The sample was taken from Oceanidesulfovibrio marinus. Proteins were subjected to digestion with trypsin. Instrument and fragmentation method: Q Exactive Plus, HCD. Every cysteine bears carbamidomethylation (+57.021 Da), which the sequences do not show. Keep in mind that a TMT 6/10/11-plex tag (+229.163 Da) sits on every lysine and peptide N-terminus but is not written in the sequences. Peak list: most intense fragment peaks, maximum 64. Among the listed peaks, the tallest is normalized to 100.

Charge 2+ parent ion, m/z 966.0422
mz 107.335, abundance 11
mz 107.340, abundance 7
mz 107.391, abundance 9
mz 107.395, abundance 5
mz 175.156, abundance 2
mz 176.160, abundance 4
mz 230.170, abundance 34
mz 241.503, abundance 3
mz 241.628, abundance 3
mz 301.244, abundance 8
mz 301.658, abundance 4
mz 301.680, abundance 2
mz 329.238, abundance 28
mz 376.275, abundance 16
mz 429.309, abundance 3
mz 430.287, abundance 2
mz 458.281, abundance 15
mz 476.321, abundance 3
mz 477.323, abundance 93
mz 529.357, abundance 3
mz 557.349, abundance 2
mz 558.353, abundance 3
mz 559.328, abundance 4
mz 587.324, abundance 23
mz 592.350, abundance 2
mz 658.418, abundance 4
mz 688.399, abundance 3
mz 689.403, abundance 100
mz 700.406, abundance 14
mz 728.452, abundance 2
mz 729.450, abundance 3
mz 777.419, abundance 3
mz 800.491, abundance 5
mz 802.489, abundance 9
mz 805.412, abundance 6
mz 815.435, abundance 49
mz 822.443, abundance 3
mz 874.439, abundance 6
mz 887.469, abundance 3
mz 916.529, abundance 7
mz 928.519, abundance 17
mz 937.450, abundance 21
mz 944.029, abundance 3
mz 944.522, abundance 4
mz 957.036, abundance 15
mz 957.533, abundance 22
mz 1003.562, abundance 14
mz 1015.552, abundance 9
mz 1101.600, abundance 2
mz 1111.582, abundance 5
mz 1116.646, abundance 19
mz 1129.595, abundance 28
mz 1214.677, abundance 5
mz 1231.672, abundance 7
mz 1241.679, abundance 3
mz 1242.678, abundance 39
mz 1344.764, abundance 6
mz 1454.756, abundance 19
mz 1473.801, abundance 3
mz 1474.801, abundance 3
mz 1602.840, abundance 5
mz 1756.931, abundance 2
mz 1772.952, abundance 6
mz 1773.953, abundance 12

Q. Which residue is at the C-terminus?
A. Lysine (K)

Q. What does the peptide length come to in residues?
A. Its length is 13 residues.

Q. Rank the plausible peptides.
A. VEELDLSNIPDTK (0.99)

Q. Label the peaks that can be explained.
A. y4 689.403, y2 477.323, b5 815.435, b9 1242.678, whole tag 230.170, b8 1129.595, b1 329.238, b3 587.324, p-17^2 957.533, y8 1116.646, b11 1454.756, b6 928.519, y1 376.275, b2 458.281, p-18^2 957.036, y7 1003.562, b4 700.406, b7 1015.552, y5 802.489, a1 301.244, y6 916.529, y9 1231.672, y10 1344.764, b8-18 1111.582, a9 1214.677, y12 1602.840, a3 559.328, y11 13C 1474.801, y11 1473.801, a2 430.287, y3 592.350, a8 1101.600

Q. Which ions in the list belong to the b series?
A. b1, b2, b3, b4, b5, b6, b7, b8, b9 and b11.

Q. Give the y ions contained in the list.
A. y1, y2, y3, y4, y5, y6, y7, y8, y9, y10, y11 and y12.

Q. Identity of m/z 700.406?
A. You are looking at b4 at m/z 700.406, which corresponds to the first 4 residues (VEEL), charge 1+.